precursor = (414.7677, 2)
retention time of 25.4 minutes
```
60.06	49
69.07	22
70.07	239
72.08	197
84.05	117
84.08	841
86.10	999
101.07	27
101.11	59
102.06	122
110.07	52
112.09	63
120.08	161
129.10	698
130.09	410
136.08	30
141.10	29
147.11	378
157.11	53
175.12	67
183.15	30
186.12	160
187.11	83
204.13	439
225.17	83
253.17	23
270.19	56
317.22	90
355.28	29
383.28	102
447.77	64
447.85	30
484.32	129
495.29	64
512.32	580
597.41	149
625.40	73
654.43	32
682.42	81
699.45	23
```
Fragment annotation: y1 +K at 147.11, y2 +G at 204.13, y3 +I at 317.22, b2 +RI at 270.19, b3 +L at 383.28, b4 +E at 512.32, b5 +I at 625.40, b6 +G at 682.42, y1-H2O at 129.10, y1-NH3 at 130.09, y2-H2O at 186.12, y2-NH3 at 187.11, b2-NH3 at 253.17, b4-NH3 at 495.29, a3 at 355.28, a4 at 484.32, a5 at 597.41, a6 at 654.43, E-H2O immonium at 84.05, K-NH3 immonium at 84.08, L/I immonium at 86.10, K immonium at 101.11, E immonium at 102.06, R-NH3 immonium at 112.09
Call: RILEIGK
Match confidence: 99%
Modified residues: none | Monoisotopic mass: 827.5229 Da | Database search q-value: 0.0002 | Source protein: Transcription initiation factor TFIID subunit 4 (TAF4, O00268) | Position in protein: 881-887 | Organism: Homo sapiens | Neutral mass: 827.521 Da | Order taken from the database: R1-I2

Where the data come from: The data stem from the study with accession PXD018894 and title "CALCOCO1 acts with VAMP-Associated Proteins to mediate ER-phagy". The biological material was derived from Homo sapiens. Experimental condition: strain: Flp-In T-REx HEK293; material: cell lysate; genotype: stable expression of EGFP-CALCOCO1; treatment: bait: EGFP-CALCOCO1; extract: GFP immunoprecipitate. Proteolysis was carried out with trypsin. Instrument: Q Exactive (fragmentation by HCD).